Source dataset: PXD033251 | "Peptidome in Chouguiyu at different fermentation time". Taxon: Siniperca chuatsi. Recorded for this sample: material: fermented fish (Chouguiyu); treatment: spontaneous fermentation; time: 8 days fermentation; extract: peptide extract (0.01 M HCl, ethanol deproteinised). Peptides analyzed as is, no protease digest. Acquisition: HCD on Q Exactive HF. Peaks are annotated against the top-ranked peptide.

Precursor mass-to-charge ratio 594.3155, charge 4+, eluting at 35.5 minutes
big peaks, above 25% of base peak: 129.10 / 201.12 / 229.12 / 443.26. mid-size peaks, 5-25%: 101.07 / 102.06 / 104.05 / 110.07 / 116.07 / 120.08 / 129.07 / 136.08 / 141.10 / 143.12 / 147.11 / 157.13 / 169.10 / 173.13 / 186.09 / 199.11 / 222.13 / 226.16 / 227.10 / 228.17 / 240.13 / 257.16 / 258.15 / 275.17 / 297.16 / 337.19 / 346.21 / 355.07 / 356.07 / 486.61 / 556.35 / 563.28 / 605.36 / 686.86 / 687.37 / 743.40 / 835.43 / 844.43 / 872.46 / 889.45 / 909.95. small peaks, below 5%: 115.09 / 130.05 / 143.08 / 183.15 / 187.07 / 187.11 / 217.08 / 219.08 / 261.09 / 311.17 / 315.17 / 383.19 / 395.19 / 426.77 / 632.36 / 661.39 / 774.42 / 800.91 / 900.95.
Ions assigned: 101.07: Q immonium, 102.06: E immonium, 104.05: M immonium, 129.10: y(1)-H2O, 141.10: internal PA-CO, 147.11: y(1), 169.10: internal PA, 187.07: internal GE, 201.12: a(2), 219.08: internal SM, 222.13: y(4)^2, 229.12: b(2), 257.16: y(2)-H2O, 258.15: y(2)-NH3, 261.09: internal EM, 275.17: y(2), 297.16: internal PAQ, 315.17: internal EKG, 346.21: y(3), 443.26: y(4), 556.35: y(5), 686.86: b(12)^2, 743.40: b(13)^2, 774.42: y(7), 800.91: b(14)^2, 835.43: b(15)-H2O^2, 844.43: b(15)^2, 889.45: y(8), 900.95: b(16)-H2O^2, 909.95: b(16)^2
Likeliest peptide: VEMEKKLEKGEAIDSMIPAQK (secure)
PTMs: none | Theoretical neutral mass: 2373.2284 Da | Precursor error: +1.9 ppm | Bond coverage: 10 of 20 | Observed mass: 2373.233 Da | Order not shown by the fragments: V1-E2, M3-A12